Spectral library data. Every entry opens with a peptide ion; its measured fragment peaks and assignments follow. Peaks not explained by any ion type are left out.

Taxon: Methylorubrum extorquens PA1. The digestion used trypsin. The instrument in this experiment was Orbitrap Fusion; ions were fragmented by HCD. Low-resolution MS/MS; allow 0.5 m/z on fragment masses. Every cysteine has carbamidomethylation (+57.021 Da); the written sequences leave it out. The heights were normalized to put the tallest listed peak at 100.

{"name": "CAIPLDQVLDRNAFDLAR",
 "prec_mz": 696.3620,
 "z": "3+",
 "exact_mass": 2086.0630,
 "Mz": [175.1, 204.1, 214.1, 232.1, 317.1, 345.1, 359.2, 481.8, 581.6, 595.9, 645.5, 709.6, 766.9, 872.1, 928.5, 962.6, 963.9],
 "intensity": [6, 8, 4, 16, 2, 21, 5, 5, 9, 3, 4, 15, 3, 100, 7, 3, 3],
 "label": ["y1", "a2", "b2-H2O", "b2", "a3", "b3", "y3", "y8^2", "y15^3", "y10^2", "y11^2", "y12^2", "y13^2", "y15^2", "y16^2", "y8", "y17^2"]}
How sure: almost certain

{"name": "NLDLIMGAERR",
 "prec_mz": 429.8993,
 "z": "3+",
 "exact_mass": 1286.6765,
 "Mz": [175.1, 200.1, 228.0, 294.7, 313.2, 331.2, 360.2, 416.9, 473.5, 530.8, 531.6, 587.4, 588.1],
 "intensity": [26, 70, 10, 13, 5, 14, 54, 44, 71, 100, 34, 10, 15],
 "label": ["y1", "a2", "b2", "y5^2", "y2-H2O", "y2", "y6^2", "y7^2", "y8^2", "y9^2", "y4", "y10^2", "y5"]}
How sure: almost certain

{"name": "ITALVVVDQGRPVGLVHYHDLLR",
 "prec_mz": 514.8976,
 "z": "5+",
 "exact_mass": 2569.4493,
 "Mz": [136.1, 175.2, 286.1, 401.2, 587.7, 625.8, 653.3, 659.0, 691.7, 816.5, 938.2],
 "intensity": [51, 22, 27, 15, 50, 82, 30, 100, 31, 30, 13],
 "label": ["immonium Y", "y1", "b3", "y3", "y15^3", "b12^2 or y16^3", "y5", "y17^3", "y18^3", "y6 or y14^2", "y16^2"]}
How sure: almost certain